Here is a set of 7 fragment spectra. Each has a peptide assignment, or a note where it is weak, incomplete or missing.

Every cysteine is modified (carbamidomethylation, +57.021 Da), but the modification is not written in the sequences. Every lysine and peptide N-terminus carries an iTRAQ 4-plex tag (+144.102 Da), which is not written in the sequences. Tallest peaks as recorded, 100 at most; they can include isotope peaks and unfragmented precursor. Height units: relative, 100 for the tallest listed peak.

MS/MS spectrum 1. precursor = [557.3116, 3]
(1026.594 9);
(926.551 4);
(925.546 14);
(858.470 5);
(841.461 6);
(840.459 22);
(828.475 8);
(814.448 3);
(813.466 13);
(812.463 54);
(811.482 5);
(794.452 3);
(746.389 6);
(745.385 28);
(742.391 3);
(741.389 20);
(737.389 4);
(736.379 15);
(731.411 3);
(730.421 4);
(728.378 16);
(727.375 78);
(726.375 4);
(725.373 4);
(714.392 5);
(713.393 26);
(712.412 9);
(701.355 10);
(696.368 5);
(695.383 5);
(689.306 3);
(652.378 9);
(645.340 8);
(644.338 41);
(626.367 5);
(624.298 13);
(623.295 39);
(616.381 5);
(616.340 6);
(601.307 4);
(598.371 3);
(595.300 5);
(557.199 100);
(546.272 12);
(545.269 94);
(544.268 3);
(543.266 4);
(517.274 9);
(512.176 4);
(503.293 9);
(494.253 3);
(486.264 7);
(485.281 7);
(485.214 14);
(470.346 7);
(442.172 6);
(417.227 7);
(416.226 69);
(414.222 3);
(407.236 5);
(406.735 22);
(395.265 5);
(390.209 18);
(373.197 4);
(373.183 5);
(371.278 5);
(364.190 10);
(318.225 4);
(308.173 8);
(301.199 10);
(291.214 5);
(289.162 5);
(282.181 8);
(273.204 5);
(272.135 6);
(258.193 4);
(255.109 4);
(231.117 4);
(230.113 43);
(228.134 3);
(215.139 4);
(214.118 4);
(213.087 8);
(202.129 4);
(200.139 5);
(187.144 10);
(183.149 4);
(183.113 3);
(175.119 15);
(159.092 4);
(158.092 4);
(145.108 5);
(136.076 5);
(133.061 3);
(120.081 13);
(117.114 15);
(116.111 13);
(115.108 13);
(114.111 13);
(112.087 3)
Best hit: GVDEVTIVN[-17.0265]ILTNR
Estimated confidence: more likely than not, 75%
Could also be: something else - less likely, 25%
Fragment assignments: immonium R-NH3 = 112.087 | reporter ion = 114.111 | reporter ion = 115.108 | reporter ion = 116.111 | reporter ion = 117.114 | whole tag = 145.108 | y1-NH3 = 158.092 | y1 = 175.119 | int(TI-CO) = 187.144 | b1 = 202.129 | int(TI) = 215.139 | y2-NH3 = 272.135 | a2 = 273.204 | y2 = 289.162 | b2 = 301.199 | y3-NH3 = 373.183 | y3 = 390.209 | y7 2+ = 406.735 | y7 2+ isotope = 407.236 | b3 = 416.226 | b3 isotope = 417.227 | y4-H2O = 485.281 | y4-NH3 = 486.264 | y4 = 503.293 | a4 = 517.274 | b4 = 545.269 | b4 isotope = 546.272 | y5-H2O = 598.371 | a5 = 616.340 | y5 = 616.381 | b5 = 644.338 | b5 isotope = 645.340 | y6-H2O = 695.383 | y6-NH3 = 696.368 | y6 = 713.393 | y6 isotope = 714.392 | b6-H2O = 727.375 | b6-H2O isotope = 728.378 | b6 = 745.385 | b6 isotope = 746.389 | y7-H2O = 794.452 | y7 = 812.463 | y7 isotope = 813.466 | b7-H2O = 840.459 | b7-H2O isotope = 841.461 | b7 = 858.470 | y8 = 925.546 | y8 isotope = 926.551 | y9 = 1026.594

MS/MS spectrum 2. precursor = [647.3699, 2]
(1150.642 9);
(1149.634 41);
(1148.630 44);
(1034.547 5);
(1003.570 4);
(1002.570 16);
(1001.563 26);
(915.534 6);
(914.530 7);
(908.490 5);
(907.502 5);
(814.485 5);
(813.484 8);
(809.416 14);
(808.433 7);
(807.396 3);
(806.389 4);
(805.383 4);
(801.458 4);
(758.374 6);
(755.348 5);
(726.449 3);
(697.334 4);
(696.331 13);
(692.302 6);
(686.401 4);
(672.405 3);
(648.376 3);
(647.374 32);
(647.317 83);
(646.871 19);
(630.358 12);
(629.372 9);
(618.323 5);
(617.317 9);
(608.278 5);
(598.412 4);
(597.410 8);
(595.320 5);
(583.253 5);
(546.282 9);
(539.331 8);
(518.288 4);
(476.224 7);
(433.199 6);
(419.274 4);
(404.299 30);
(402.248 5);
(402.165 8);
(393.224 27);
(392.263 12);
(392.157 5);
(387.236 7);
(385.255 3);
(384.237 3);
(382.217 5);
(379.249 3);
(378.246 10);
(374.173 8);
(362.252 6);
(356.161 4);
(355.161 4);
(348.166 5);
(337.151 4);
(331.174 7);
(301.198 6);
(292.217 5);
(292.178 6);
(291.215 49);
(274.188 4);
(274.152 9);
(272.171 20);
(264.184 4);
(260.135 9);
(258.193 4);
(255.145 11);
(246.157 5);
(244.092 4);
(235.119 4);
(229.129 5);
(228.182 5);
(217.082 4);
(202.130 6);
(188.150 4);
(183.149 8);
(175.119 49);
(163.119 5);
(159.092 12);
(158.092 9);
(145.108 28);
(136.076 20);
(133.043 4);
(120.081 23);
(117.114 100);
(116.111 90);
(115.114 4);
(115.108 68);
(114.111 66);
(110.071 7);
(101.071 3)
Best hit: FSTSEIVIPR with an M+1 precursor
Estimated confidence: almost certain, 99%
Fragment assignments: reporter ion = 114.111 | reporter ion = 115.108 | reporter ion = 115.114 | reporter ion = 116.111 | reporter ion = 117.114 | immonium F = 120.081 | whole tag = 145.108 | y1-NH3 = 158.092 | y1 = 175.119 | y2-NH3 = 255.145 | a1 = 264.184 | y2 = 272.171 | b1 = 292.178 | y3 = 385.255 | y5 = 597.410 | y5 isotope = 598.412 | prec 2+ = 646.871 | prec 2+ isotope = 647.374 | b5 = 696.331 | b5 isotope = 697.334 | y6 = 726.449 | b6 = 809.416 | y7 = 813.484 | y7 isotope = 814.485 | b7 = 908.490 | y8 = 914.530 | y8 isotope = 915.534 | y9 = 1001.563 | y9 isotope = 1002.570 | y9 2nd isotope = 1003.570

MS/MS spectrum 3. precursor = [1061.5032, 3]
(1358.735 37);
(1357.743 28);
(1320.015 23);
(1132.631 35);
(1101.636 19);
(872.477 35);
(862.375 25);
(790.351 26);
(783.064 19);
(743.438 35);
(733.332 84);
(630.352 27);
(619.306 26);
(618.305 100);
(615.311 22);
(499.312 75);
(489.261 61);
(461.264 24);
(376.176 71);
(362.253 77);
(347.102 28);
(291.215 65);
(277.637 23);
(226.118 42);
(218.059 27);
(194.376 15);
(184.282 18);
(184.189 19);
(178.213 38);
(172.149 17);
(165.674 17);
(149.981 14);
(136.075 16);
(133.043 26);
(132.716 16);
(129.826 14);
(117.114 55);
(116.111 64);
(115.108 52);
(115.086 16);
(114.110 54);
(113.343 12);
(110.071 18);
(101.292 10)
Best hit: ACIEN[+0.9840]GTSCIDICGEPQFLELMHAK
Estimated confidence: highly likely, 90%
Fragment assignments: immonium H = 110.071 | reporter ion = 114.110 | reporter ion = 115.108 | reporter ion = 116.111 | reporter ion = 117.114 | immonium C(cam) = 133.043 | int(CG) = 218.059 | int(PQ) = 226.118 | y1 = 291.215 | int(CGE) = 347.102 | y2 = 362.253 | b2 = 376.176 | a3 = 461.264 | b3 = 489.261 | y3 = 499.312 | int(PQFLE) = 615.311 | b4 = 618.305 | b4 isotope = 619.306 | y4 = 630.352 | b5 = 733.332 | y5 = 743.438 | b6 = 790.351 | y6 = 872.477 | y8 = 1132.631 | y10 = 1357.743 | y10 isotope = 1358.735

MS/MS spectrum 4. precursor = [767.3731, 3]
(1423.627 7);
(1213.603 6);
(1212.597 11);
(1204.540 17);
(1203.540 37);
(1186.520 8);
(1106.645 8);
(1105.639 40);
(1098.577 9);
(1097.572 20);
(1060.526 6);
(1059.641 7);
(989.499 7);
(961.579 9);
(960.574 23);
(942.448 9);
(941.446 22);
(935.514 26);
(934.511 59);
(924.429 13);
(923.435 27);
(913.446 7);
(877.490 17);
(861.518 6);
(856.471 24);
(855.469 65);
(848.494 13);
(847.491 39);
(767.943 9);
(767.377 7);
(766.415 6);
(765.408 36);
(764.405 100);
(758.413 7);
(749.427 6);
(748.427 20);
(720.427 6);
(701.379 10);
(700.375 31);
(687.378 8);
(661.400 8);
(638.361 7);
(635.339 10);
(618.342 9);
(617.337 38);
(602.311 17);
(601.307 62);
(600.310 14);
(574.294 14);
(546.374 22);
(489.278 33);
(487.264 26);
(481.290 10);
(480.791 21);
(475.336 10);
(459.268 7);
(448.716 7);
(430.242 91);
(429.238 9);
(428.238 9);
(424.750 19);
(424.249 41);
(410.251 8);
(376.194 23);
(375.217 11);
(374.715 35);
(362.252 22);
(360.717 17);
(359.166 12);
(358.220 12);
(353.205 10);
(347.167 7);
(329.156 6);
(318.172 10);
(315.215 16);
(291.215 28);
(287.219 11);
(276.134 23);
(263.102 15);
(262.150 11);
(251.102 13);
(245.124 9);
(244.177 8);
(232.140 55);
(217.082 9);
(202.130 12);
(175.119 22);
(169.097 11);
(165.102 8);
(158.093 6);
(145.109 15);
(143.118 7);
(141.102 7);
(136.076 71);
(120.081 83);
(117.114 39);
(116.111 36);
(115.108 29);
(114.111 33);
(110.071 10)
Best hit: VNENVD[-18.0106]GSFDYGIFQINSR
Estimated confidence: about even, 45%
Could also be: VNENVDGS[-18.0106]FDYGIFQINSR - about even, 40%
These differ only in where the modification sits.
Fragment assignments, assuming the first: reporter ion = 114.111 | reporter ion = 115.108 | reporter ion = 116.111 | reporter ion = 117.114 | immonium F = 120.081 | immonium Y = 136.076 | whole tag = 145.109 | y1-NH3 = 158.093 | y1 = 175.119 | b1 = 244.177 | y2-NH3 = 245.124 | y2 = 262.150 | int(FD) = 263.102 | int(FQ) = 276.134 | b2 = 358.220 | y3-NH3 = 359.166 | y3 = 376.194 | y7-H2O 2+ = 430.242 | a3 = 459.268 | b3 = 487.264 | y4 = 489.278 | y5-NH3 = 600.310 | b4 = 601.307 | b4 isotope = 602.311 | y5 = 617.337 | y5 isotope = 618.342 | b5 = 700.375 | b5 isotope = 701.379 | y6 = 764.405 | y6 isotope = 765.408 | y6 2nd isotope = 766.415 | prec 3+ = 767.377 | y7 = 877.490 | a8 = 913.446 | b8-H2O = 923.435 | y8 = 934.511 | y8 isotope = 935.514 | b8 = 941.446 | b8 isotope = 942.448 | y9 = 1097.572 | y9 isotope = 1098.577 | b10-NH3 = 1186.520 | b10 = 1203.540 | b10 isotope = 1204.540 | y10 = 1212.597 | y10 isotope = 1213.603 | b12 = 1423.627

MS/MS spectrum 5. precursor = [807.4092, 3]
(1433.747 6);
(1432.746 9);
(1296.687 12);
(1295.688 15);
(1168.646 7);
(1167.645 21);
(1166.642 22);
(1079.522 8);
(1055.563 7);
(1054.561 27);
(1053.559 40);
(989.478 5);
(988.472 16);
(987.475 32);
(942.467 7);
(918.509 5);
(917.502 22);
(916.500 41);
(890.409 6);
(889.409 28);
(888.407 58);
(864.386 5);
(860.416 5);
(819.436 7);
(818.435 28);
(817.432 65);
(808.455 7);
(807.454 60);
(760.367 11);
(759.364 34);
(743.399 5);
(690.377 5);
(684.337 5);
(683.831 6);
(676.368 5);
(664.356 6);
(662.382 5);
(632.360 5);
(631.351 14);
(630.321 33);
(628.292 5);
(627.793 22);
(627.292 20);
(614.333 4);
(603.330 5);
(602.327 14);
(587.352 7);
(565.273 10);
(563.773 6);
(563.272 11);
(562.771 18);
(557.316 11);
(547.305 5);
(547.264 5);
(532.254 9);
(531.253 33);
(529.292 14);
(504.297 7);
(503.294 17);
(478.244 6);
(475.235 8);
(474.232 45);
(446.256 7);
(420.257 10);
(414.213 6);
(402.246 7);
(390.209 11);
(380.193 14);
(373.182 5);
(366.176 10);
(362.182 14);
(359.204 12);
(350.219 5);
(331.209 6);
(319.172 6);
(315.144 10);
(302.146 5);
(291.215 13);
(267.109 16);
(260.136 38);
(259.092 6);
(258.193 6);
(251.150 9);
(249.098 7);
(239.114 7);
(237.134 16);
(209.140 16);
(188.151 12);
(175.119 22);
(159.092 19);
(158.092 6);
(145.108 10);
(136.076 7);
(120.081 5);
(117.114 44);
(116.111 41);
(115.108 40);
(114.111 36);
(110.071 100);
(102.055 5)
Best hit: DVDGVEEVHELHVWQLAGSR with an M+1 precursor
Estimated confidence: almost certain, 99%
Fragment assignments: immonium E = 102.055 | immonium H = 110.071 | reporter ion = 114.111 | reporter ion = 115.108 | reporter ion = 116.111 | reporter ion = 117.114 | whole tag = 145.108 | y1-NH3 = 158.092 | immonium W = 159.092 | y1 = 175.119 | int(VH-CO) = 209.140 | int(VH) = 237.134 | int(HE-CO) = 239.114 | int(HE-H2O) = 249.098 | int(LH) = 251.150 | int(EE) = 259.092 | b1 = 260.136 | int(HE) = 267.109 | y3-NH3 = 302.146 | int(WQ) = 315.144 | y3 = 319.172 | a2 = 331.209 | int(LHV) = 350.219 | b2 = 359.204 | int(HEL-H2O) = 362.182 | int(EVH) = 366.176 | y4-NH3 = 373.182 | int(HEL) = 380.193 | y4 = 390.209 | int(VWQ) = 414.213 | b3 = 474.232 | b3 isotope = 475.235 | y5 = 503.294 | y5 isotope = 504.297 | b4 = 531.253 | b4 isotope = 532.254 | b9 2+ = 562.771 | b9 2+ isotope = 563.272 | b9 2+ 2nd isotope = 563.773 | a5 = 602.327 | a5 isotope = 603.330 | b10 2+ = 627.292 | b10 2+ isotope = 627.793 | b10 2+ 2nd isotope = 628.292 | b5 = 630.321 | y6 = 631.351 | y6 isotope = 632.360 | b11 2+ = 683.831 | b11 2+ isotope = 684.337 | b6 = 759.364 | b6 isotope = 760.367 | y7 = 817.432 | y7 isotope = 818.435 | y7 2nd isotope = 819.436 | a7 = 860.416 | b7 = 888.407 | b7 isotope = 889.409 | b7 2nd isotope = 890.409 | y8 = 916.500 | y8 isotope = 917.502 | y8 2nd isotope = 918.509 | b8 = 987.475 | b8 isotope = 988.472 | b8 2nd isotope = 989.478 | y9 = 1053.559 | y9 isotope = 1054.561 | y9 2nd isotope = 1055.563 | y10 = 1166.642 | y10 isotope = 1167.645 | y10 2nd isotope = 1168.646 | y11 = 1295.688 | y11 isotope = 1296.687 | y12 = 1432.746 | y12 isotope = 1433.747

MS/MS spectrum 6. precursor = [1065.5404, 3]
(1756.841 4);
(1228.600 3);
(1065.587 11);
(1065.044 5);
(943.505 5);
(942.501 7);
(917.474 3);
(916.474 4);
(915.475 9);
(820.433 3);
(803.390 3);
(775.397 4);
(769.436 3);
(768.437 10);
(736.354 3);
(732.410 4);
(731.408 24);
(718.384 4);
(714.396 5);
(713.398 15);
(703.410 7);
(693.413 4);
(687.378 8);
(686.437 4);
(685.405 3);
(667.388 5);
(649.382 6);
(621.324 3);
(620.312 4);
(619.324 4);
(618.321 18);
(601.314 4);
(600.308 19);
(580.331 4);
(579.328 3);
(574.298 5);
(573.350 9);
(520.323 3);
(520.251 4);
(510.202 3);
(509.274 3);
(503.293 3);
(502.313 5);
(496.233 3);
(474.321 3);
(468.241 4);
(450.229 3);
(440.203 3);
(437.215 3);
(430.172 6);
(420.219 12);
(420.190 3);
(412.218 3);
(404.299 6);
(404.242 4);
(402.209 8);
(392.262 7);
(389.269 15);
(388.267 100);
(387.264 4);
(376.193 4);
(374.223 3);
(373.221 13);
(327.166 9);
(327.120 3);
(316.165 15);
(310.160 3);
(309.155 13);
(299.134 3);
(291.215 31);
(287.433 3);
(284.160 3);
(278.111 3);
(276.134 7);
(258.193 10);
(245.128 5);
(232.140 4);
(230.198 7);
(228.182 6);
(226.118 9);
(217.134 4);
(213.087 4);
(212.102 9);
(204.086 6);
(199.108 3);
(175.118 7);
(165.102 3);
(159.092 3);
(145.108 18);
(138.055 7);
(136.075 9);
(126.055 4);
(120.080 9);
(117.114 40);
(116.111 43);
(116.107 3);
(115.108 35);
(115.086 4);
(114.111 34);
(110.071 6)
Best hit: STSPTIPNPQTLSVFQYSADPMSPDPK with an M+1 precursor
Estimated confidence: highly likely, 90%
Fragment assignments: reporter ion = 114.111 | reporter ion = 115.108 | reporter ion = 116.107 | reporter ion = 116.111 | reporter ion = 117.114 | immonium F = 120.080 | immonium Y = 136.075 | whole tag = 145.108 | int(PT) = 199.108 | int(PN) = 212.102 | int(DP) = 213.087 | int(PQ) = 226.118 | b1 = 232.140 | int(FQ) = 276.134 | y1 = 291.215 | int(PNP) = 309.155 | int(PNP) isotope = 310.160 | int(PQT) = 327.166 | y2 = 388.267 | y2 isotope = 389.269 | b3-H2O = 402.209 | b3 = 420.219 | int(PNPQ) = 437.215 | y3 = 503.293 | b5-H2O = 600.308 | b5-H2O isotope = 601.314 | b5 = 618.321 | b5 isotope = 619.324 | y5 = 687.378 | a6 = 703.410 | b6-H2O = 713.398 | b6-H2O isotope = 714.396 | b6 = 731.408 | b6 isotope = 732.410 | y7 = 915.475 | y7 isotope = 916.474 | y7 2nd isotope = 917.474 | b8 = 942.501 | b8 isotope = 943.505

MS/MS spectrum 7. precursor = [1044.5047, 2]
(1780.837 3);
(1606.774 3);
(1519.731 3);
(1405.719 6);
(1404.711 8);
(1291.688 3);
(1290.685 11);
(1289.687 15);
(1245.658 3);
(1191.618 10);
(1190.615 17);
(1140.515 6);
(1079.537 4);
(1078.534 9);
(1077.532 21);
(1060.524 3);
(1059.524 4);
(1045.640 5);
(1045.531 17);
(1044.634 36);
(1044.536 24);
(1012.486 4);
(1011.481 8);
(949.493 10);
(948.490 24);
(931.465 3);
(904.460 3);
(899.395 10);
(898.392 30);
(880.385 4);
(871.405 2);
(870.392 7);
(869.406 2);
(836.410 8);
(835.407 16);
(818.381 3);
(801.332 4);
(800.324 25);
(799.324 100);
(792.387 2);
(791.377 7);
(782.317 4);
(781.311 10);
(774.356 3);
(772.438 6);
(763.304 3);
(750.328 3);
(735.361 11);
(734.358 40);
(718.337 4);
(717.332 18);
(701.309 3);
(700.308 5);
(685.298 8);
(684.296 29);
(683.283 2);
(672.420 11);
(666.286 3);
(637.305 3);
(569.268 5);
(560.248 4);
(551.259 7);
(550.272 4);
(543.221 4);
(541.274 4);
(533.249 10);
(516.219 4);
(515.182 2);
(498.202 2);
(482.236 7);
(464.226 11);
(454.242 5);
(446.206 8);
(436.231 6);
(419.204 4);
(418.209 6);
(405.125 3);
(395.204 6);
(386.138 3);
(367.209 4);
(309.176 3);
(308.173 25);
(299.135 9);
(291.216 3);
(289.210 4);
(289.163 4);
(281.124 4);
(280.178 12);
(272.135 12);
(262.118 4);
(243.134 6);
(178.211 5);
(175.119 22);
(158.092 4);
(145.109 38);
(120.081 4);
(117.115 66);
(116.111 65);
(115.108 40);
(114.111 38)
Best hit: YSSSDDVIELTPSNFNR
Estimated confidence: almost certain, 99%
Fragment assignments: reporter ion = 114.111 | reporter ion = 115.108 | reporter ion = 116.111 | reporter ion = 117.115 | immonium F = 120.081 | whole tag = 145.109 | y1-NH3 = 158.092 | y1 = 175.119 | int(IE) = 243.134 | int(NF) = 262.118 | y2-NH3 = 272.135 | a1 = 280.178 | int(PSN-H2O) = 281.124 | y2 = 289.163 | int(PSN) = 299.135 | b1 = 308.173 | b1 isotope = 309.176 | a2 = 367.209 | b2 = 395.204 | int(SSDD) = 405.125 | y3-NH3 = 419.204 | y3 = 436.231 | int(PSNF) = 446.206 | a3 = 454.242 | b3-H2O = 464.226 | b3 = 482.236 | y4-NH3 = 533.249 | a4 = 541.274 | y4 = 550.272 | b4-H2O = 551.259 | int(PSNFN) = 560.248 | b4 = 569.268 | y5 = 637.305 | b5-H2O = 666.286 | b5 = 684.296 | b5 isotope = 685.298 | y6-NH3 = 717.332 | y6-NH3 isotope = 718.337 | y6 = 734.358 | y6 isotope = 735.361 | b6-H2O = 781.311 | b6-H2O isotope = 782.317 | b6 = 799.324 | b6 isotope = 800.324 | b6 2nd isotope = 801.332 | y7-NH3 = 818.381 | y7 = 835.407 | y7 isotope = 836.410 | a7 = 870.392 | b7-H2O = 880.385 | b7 = 898.392 | b7 isotope = 899.395 | y8-NH3 = 931.465 | y8 = 948.490 | y8 isotope = 949.493 | b8 = 1011.481 | b8 isotope = 1012.486 | y9-H2O = 1059.524 | y9-H2O isotope = 1060.524 | y9 = 1077.532 | y9 isotope = 1078.534 | y9 2nd isotope = 1079.537 | b9 = 1140.515 | y10 = 1190.615 | y10 isotope = 1191.618 | y11 = 1289.687 | y11 isotope = 1290.685 | y11 2nd isotope = 1291.688 | y12 = 1404.711 | y12 isotope = 1405.719 | y13 = 1519.731 | y14 = 1606.774 | y16 = 1780.837

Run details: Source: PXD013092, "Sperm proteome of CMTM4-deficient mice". Origin (species): Mus musculus. Recorded for this sample: material: sperm; itraq mix: Cmtm4 knockout and wild type. Enzyme: trypsin. Note that the instrument was Q Exactive.